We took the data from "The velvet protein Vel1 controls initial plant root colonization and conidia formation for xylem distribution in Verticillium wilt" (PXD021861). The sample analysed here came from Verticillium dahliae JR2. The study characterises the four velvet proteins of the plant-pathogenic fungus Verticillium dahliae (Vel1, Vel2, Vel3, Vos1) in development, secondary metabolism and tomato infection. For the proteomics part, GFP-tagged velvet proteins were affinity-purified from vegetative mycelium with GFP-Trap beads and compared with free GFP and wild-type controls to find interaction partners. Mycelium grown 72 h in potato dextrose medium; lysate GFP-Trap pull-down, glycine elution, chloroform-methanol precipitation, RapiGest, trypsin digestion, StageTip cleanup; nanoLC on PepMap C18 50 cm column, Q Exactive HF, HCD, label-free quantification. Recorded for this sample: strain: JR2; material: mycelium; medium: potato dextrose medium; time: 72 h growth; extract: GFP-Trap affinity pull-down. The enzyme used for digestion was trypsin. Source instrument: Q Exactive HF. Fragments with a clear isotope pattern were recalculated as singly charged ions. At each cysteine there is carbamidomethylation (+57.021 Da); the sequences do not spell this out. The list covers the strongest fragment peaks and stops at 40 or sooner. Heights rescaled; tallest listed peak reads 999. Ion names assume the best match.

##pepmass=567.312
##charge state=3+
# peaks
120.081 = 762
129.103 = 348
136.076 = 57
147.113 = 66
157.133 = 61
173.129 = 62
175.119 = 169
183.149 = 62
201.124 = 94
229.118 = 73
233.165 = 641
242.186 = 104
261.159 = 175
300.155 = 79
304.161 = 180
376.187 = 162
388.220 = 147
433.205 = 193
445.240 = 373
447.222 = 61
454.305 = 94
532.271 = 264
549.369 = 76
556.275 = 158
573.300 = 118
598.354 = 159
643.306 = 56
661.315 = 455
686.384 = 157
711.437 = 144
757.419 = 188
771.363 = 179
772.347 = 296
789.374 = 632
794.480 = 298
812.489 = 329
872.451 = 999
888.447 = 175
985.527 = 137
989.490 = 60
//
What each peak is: 175.119 y1; 304.161 y2; 433.205 y3; 532.271 y4; 661.315 y5; 789.374 y6; 888.447 y7; 989.490 y8; 598.354 b6; 711.437 b7; 812.489 b8; 643.306 y5-H2O; 771.363 y6-H2O; 772.347 y6-NH3; 794.480 b8-H2O; 173.129 TV-CO internal; 201.124 TV internal; 229.118 EV internal; 300.155 LEG internal
Best hit: KAVLEGLTVQEVEER - 0.99
Mods: none; Elemental formula: C73H126N20O26; Intensity explained: 44%; Bond coverage: 9 of 14; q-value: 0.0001; Stretches of unproven order: K1-G6